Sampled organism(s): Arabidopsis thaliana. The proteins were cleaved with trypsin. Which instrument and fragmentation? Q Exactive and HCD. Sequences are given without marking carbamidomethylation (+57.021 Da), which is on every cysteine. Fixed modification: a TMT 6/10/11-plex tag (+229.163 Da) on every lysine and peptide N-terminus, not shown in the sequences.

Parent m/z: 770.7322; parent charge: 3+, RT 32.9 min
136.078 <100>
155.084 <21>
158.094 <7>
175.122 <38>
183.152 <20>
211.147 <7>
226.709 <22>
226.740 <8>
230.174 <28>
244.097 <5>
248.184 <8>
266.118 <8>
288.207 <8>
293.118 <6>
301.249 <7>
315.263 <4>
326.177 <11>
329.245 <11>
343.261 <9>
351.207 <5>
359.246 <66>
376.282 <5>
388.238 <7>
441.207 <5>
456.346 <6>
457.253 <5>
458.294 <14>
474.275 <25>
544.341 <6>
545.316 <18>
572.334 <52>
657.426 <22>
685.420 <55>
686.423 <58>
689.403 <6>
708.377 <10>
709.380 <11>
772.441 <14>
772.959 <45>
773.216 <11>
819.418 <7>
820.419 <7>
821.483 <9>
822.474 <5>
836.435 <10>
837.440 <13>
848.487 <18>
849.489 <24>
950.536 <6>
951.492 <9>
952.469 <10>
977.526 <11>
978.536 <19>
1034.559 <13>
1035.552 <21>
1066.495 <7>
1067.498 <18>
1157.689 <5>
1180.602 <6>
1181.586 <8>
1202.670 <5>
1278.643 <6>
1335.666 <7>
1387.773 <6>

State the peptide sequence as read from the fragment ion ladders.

The neutral mass calculated from the precursor m/z 770.7322 and charge 3+ is 2309.175 Da.

y ladder (C-terminus first), start = water + proton (19.018):
y1 175.122: +156.104 = R
y2 288.207: +113.085 = L/I
y3 359.246: +71.039 = A
y4 474.275: +115.029 = a mass that would fit D
y5 545.316: +71.041 = A
y6 708.377: +163.061 = Y
y7 836.435: +128.058 = Q
y9 1066.495: +230.060 = a mass that would fit D + D
The whole peptide (MH+) lies 1243.69 above the last y ion, matching unidentified residues

Stepping through the b ions from the N-terminus, beginning from a proton (1.007):
b1 329.245: +328.238 = V with the terminal +229.16
b2 458.294: +129.049 = E
b3 572.334: +114.040 = N
b4 685.420: +113.086 = L/I
b5 848.487: +163.067 = Y
b6 977.526: +129.039 = E
b7 1034.559: +57.033 = G

From b 1034.559, y 1066.495 and the neutral mass: 210.14 = a gap (could be L/I + P, in either order)

Partial sequence: VENLYEG(210.14 Da)(230.060 Da)QYA(115.029 Da)ALR. I and L are not distinguished.

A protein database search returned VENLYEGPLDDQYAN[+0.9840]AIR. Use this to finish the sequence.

210.14 Da is PL, whose residues add up to 210.137.
230.060 Da is DD, whose residues add up to 230.054.
115.029 Da is N[+0.9840], whose residues add up to 115.027.
Peptide mass: 2309.138 Da (calculated).

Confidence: confident, 99%
Assigned peaks: 136.078 (imm. Y), 359.246 (y3), 685.420 (b4), 572.334 (b3), 175.122 (y1), 230.174 (tag ion), 474.275 (y4), 657.426 (a4), 155.084 (internal GP), 183.152 (internal PL-CO), 545.316 (y5), 848.487 (b5), 458.294 (b2), 1034.559 (b7), 977.526 (b6), 326.177 (internal PLD), 329.245 (b1), 708.377 (y6), 836.435 (y7), 288.207 (y2), 820.419 (y7-NH3 iso1), 301.249 (a1), 1066.495 (y9), 819.418 (y7-NH3), 211.147 (internal PL), 158.094 (y1-NH3), 544.341 (a3), 293.118 (internal YE), 441.207 (internal PLDD), 457.253 (y4-NH3), 244.097 (internal EN)